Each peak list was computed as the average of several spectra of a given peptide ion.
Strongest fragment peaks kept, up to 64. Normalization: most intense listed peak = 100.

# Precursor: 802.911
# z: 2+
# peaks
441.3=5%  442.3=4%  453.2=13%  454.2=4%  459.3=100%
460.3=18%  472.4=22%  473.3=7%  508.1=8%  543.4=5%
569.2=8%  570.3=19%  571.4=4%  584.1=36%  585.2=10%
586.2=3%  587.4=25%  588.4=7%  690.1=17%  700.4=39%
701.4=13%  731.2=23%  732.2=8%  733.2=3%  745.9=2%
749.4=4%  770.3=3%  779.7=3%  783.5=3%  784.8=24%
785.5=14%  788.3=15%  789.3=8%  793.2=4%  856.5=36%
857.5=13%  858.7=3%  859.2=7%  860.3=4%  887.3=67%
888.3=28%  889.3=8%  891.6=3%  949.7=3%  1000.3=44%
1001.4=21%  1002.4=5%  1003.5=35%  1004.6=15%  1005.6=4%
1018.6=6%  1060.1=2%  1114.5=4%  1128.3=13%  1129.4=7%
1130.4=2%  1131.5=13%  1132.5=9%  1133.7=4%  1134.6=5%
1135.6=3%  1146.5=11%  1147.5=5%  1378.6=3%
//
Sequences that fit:
* EPPFMFGVLQPNTK, confident, 99%
Theoretical neutral mass: 1603.8069 Da; Bond coverage: 7 of 13; Protein match: Adipocyte plasma membrane-associated protein (Apmap, Q7TP48); Position in protein: 34-47; Organism: Rattus norvegicus; Order not shown by the fragments: E1-P2, P3-F4, G7-V8, P11-K14
What each peak is: 459.3 is y4, 887.3 is b8-H2O, 700.4 is y6, 856.5 is y8, 584.1 is b5-H2O, 1003.5 is y9, 888.3 is b8-H2O isotope, 587.4 is y5, 731.2 is b6-H2O, 570.3 is y5-NH3, 460.3 is y4 isotope, 690.1 is y12 2+, 1004.6 is y9 isotope, 788.3 is b7-H2O, 701.4 is y6 isotope, 857.5 is y8 isotope, 453.2 is b4-H2O, 1146.5 is b10, 585.2 is b5-H2O isotope, 732.2 is b6-H2O isotope, 569.2 is y5-H2O, 789.3 is b7-H2O isotope, 588.4 is y5 isotope, 1018.6 is b9, 441.3 is y4-H2O, 1147.5 is b10 isotope, 1134.6 is y10, 571.4 is y5-NH3 isotope, 454.2 is b4-H2O isotope, 749.4 is b6, 1378.6 is y12, 1135.6 is y10 isotope

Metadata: The analysed material came from Rattus norvegicus. Precursor fragmentation: CID. Expect fragment mass errors of up to 0.5 m/z.